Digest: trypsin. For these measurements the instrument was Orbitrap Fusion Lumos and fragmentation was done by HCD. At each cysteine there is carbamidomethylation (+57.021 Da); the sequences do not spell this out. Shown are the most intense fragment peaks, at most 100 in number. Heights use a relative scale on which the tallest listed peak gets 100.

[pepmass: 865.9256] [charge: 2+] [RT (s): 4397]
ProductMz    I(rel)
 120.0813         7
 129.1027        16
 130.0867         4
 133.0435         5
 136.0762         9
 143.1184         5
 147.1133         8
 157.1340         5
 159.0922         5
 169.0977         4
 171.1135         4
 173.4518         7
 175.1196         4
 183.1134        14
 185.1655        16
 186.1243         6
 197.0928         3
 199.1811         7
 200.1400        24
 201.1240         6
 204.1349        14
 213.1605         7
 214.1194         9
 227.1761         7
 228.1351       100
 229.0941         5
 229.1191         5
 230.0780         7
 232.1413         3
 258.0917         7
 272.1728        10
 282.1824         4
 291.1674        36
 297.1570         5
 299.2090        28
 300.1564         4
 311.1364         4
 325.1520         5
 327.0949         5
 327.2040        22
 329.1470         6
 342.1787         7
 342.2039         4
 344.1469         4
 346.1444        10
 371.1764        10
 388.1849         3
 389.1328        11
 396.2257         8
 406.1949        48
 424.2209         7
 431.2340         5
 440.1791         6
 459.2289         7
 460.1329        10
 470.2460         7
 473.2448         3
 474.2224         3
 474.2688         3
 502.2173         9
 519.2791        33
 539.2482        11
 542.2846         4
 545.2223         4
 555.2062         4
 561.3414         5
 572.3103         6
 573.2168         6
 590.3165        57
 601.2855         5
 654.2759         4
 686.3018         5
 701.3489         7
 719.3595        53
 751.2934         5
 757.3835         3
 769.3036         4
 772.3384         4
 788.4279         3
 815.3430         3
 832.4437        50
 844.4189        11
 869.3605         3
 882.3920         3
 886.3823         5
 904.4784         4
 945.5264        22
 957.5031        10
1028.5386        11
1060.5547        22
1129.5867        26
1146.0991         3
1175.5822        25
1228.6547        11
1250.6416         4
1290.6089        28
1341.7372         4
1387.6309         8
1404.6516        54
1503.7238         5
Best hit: GGLVNDDDLLEALDSGK (0.99)
Modified residues: none
Precursor mass error: -0.2 ppm
Matched intensity: 70%
Bonds covered: 14 of 16
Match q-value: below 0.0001
Interpreted peaks: 129.1027 y1-H2O+, 130.0867 y1-NH3+, 143.1184 int. GL-CO, 147.1133 y1+, 171.1135 int. GL, 185.1655 int. LV-CO, 186.1243 y2-H2O+, 199.1811 int. LL-CO, 200.1400 a3+, 201.1240 int. DL-CO, 204.1349 y2+, 213.1605 int. LV, 214.1194 int. VN, 227.1761 int. LL, 228.1351 b3+, 229.1191 int. DL, 230.0780 int. ND, 291.1674 y3+, 299.2090 a4+, 300.1564 int. ALD, 327.2040 b4+, 329.1470 int. VND, 342.2039 int. DLL, 344.1469 int. DDL, 388.1849 y4-H2O+, 406.1949 y4+, 424.2209 b5-NH3+, 460.1329 int. NDDD, 519.2791 y5+, 539.2482 b6-NH3+, 572.3103 y6-H2O+, 590.3165 y6+, 654.2759 b7-NH3+, 701.3489 y7-H2O+, 719.3595 y7+, 769.3036 b8-NH3+, 832.4437 y8+, 882.3920 b9-NH3+, 945.5264 y9+, 1060.5547 y10+, 1175.5822 y11+, 1290.6089 y12+, 1387.6309 y13-NH3+, 1404.6516 y13+, 1503.7238 y14+